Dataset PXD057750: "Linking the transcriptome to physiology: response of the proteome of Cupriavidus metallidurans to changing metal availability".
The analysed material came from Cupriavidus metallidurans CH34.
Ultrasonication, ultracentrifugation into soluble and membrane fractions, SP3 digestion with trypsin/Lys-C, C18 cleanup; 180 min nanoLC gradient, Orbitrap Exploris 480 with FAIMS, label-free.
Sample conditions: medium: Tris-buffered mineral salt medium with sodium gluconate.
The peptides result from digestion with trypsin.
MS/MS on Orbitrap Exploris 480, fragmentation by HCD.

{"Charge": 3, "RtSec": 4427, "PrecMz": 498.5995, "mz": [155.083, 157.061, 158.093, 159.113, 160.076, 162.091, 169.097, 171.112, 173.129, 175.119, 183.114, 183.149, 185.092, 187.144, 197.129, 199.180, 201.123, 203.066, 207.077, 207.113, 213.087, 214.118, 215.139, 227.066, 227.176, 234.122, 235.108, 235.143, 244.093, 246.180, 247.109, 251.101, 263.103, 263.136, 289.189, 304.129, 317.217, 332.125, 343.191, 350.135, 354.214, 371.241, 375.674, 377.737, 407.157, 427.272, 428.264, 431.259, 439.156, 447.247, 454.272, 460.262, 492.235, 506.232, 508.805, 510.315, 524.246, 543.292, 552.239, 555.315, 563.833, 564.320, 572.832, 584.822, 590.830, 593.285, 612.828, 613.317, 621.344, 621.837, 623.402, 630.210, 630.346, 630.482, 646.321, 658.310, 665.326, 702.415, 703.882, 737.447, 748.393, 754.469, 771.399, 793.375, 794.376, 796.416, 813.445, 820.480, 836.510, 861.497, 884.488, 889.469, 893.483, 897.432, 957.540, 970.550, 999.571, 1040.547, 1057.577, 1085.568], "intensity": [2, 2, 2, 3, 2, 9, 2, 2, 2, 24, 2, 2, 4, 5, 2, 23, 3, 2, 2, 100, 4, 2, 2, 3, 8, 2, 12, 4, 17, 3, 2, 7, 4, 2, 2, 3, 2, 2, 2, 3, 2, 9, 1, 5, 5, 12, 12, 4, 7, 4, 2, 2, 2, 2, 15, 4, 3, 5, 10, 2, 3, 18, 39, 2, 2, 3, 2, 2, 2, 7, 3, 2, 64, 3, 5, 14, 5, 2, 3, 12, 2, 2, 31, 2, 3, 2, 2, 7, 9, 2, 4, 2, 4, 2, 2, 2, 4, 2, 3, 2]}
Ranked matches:
- SFDQYVNLRPVR [secure, 99%]
PTMs: none | Chemical formula: C67H104N20O19 | Calculated monoisotopic mass: 1492.7787 Da | Share of listed intensity explained: 57% | Cleavages seen: 8 of 11 | Protein's organism: Cupriavidus metallidurans
Matched peaks:
y1-NH3 158.09
y1 175.12
internal PV 197.13
a2 207.11
internal VN 214.12
b2 235.11
internal DQ 244.09
internal FD 263.10
b3-H2O 332.13
b3 350.14
y3-NH3 354.21
y3 371.24
y6^2 377.74
internal DQY 407.16
y7^2 427.27
y8^2 508.81
y4-NH3 510.32
y9-NH3^2 564.32
y9^2 572.83
y10-H2O^2 621.34
y10-NH3^2 621.84
y5-NH3 623.40
y10^2 630.35
y11^2 703.88
y6-NH3 737.45
y6 754.47
y7-NH3 836.51
y8-NH3 999.57
Apparently also in the isolation window: HDDAIIEATVAAAAK [z=3] - y3 289.19, y5 431.26, b4 439.16, b5 552.24, b6 665.33, y8 702.42